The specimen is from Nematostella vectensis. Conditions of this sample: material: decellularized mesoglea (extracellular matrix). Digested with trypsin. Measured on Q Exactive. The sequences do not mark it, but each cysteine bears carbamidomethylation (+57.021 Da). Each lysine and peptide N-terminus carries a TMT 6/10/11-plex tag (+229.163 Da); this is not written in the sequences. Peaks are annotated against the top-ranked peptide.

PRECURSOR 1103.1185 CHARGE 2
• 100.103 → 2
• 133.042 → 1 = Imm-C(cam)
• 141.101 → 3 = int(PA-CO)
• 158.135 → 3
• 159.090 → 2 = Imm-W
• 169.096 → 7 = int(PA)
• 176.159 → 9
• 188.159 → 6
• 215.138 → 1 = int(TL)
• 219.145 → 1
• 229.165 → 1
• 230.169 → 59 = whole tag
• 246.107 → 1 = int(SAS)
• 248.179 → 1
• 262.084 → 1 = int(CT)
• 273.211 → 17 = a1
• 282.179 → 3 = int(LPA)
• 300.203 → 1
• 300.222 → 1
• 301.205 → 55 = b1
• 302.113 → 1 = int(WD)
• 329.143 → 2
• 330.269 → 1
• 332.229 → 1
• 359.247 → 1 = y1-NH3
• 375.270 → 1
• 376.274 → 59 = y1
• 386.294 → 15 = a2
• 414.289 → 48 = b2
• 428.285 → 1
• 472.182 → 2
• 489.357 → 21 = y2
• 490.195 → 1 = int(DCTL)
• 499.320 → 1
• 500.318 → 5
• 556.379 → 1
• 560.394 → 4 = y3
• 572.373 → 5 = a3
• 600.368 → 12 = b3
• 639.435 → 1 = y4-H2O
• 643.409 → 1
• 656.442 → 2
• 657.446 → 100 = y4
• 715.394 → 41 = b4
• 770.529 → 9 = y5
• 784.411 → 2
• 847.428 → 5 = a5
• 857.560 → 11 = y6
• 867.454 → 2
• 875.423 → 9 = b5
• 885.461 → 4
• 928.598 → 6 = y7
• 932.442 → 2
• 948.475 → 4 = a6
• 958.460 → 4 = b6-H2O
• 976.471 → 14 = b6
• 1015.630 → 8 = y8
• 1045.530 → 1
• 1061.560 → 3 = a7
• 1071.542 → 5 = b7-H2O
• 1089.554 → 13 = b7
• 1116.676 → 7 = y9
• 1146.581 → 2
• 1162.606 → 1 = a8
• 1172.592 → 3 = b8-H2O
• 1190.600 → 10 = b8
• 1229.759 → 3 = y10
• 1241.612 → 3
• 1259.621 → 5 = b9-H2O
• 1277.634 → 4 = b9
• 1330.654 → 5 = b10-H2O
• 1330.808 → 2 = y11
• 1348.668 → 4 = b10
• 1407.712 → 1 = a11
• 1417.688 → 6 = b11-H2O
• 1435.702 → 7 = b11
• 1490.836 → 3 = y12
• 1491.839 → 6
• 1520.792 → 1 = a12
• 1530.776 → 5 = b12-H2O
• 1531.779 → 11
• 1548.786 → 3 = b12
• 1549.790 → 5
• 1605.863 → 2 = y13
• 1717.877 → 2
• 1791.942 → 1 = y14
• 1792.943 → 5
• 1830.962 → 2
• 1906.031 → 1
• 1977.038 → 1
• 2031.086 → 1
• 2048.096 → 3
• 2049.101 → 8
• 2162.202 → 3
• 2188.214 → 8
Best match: AIWDCTLTSASLPAIK
Certainty: high, 99%
Modifications: only the fixed ones; Molecular formula: C94[13C]8H167N21[15N]2O28S; Bonds covered: 15 of 15; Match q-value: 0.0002; From protein: Acid phosphatase (NEMVEDRAFT_v1g239170, A7RLP2); Protein positions: 71-86; Species: Nematostella vectensis; Residues the ladder does not order: none